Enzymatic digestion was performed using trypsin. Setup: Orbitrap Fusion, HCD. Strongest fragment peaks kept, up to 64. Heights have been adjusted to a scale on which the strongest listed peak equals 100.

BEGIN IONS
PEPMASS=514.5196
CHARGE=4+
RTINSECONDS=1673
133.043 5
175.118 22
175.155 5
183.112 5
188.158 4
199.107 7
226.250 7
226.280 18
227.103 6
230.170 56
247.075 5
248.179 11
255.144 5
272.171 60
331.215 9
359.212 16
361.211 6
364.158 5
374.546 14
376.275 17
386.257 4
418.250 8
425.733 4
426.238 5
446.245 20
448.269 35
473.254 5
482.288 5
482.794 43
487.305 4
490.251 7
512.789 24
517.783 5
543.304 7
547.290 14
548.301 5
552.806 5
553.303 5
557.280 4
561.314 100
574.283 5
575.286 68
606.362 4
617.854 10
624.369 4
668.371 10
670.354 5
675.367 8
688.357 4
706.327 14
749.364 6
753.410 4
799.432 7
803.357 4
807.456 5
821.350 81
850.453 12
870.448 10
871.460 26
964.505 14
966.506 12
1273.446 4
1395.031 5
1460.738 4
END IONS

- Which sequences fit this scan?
    [TMT6plex]-ESEMDLPEHK[TMT6plex]EPR (99%)

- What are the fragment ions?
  {"y7 2+": 561.314, "b5": 821.350, "b3": 575.286, "y2": 272.171, "whole tag": 230.170, "y5 2+": 448.269, "y6 2+": 512.789, "y1": 175.118, "b2": 446.245, "b1": 359.212, "y7 3+": 374.546, "a3": 547.290, "b4": 706.327, "y8 2+": 617.854, "a1": 331.215, "y9 2+": 675.367, "a2": 418.250, "int PE-CO": 199.107, "int PE": 227.103, "int MD": 247.075, "y7-NH3 2+ 13C": 553.303, "y2-NH3": 255.144, "y7-NH3 2+": 552.806, "int PEH": 364.158, "int EHK[TMT6plex]": 624.369, "int EHK[TMT6plex]E": 753.410, "b3-H2O": 557.280, "int K[TMT6plex]E": 487.305}